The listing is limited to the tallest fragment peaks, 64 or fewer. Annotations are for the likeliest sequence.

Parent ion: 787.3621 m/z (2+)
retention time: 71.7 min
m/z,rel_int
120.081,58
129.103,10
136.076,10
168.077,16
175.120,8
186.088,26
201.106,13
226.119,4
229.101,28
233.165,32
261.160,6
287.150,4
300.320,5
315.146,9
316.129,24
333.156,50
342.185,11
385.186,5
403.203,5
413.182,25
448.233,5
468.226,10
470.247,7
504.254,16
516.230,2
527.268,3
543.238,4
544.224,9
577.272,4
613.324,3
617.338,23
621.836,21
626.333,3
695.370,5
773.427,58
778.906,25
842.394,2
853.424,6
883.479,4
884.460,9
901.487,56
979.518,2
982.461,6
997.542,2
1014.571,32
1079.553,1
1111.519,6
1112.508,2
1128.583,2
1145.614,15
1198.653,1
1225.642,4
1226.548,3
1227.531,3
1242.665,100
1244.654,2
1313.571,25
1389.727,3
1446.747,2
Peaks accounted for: 175.120 (y1 +R) | 448.233 (y3 +SW) | 577.272 (y4 +E) | 853.424 (y6 +LY) | 982.461 (y7 +E) | 1111.519 (y8 +E) | 1226.548 (y9 +D) | 1313.571 (y10 +S) | 261.160 (b2 +FI) | 233.165 (a2) | 120.081 (immonium F) | 136.076 (immonium Y)
What it could be:
1. FISDEELYESWR (99%)
Calculated monoisotopic mass: 1572.7096 Da | Mass error: +0.0 ppm | Matched intensity: 20% | Bonds covered: 8 of 11 | Protein's organism: Plasmodium falciparum | Measured neutral mass: 1572.710 Da

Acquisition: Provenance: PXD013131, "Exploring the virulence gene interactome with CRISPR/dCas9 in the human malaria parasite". Biological source: Plasmodium falciparum 3D7. Recorded for this sample: strain: 3D7. The digestion used trypsin. The spectra come from Q Exactive HF-X, and fragmentation was by HCD.